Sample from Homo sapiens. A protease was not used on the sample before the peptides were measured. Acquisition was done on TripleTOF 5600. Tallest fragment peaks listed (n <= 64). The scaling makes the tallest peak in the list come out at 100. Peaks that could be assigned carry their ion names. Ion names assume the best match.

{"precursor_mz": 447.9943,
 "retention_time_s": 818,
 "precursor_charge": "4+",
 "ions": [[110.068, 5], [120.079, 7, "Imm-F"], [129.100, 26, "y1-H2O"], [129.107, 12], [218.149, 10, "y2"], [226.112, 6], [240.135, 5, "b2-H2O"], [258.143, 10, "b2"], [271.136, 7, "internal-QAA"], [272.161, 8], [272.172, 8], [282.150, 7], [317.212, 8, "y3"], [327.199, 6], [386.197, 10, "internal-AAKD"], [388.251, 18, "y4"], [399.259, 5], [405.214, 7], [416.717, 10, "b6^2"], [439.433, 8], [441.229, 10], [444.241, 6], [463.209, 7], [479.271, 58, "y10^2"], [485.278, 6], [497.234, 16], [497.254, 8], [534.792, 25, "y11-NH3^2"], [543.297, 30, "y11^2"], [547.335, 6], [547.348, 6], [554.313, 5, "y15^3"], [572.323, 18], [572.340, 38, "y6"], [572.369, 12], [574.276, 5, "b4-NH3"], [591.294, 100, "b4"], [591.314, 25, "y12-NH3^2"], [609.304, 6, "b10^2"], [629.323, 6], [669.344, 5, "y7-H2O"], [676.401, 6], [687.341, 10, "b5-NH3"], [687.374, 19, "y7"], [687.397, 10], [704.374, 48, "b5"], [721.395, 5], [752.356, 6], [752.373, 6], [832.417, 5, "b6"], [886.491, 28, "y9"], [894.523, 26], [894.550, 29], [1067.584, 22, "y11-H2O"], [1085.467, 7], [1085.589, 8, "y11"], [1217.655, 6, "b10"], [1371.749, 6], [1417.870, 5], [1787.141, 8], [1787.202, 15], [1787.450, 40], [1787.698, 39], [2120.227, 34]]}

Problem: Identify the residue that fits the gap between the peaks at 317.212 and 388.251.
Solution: The peaks are 71.039 apart, matching alanine (A) with residue mass 71.037.

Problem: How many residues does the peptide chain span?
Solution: Peptide length = 16 residues.

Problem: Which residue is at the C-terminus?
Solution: Lysine, symbol K.

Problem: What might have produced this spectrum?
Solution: KEWFLQAAKDPSAVAK
Certainty: 99%
Alternatives: none

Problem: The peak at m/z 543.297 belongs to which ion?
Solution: mz=543.297; ion=y11^2; description=the last 11 residues (QAAKDPSAVAK), charge 2+

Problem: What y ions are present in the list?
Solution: y2, y3, y4, y6, y7, y9, y10, y11 and y15.

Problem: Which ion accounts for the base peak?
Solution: The peak at m/z 591.294 comes from b4, that is, the first 4 residues (KEWF), charge 1+.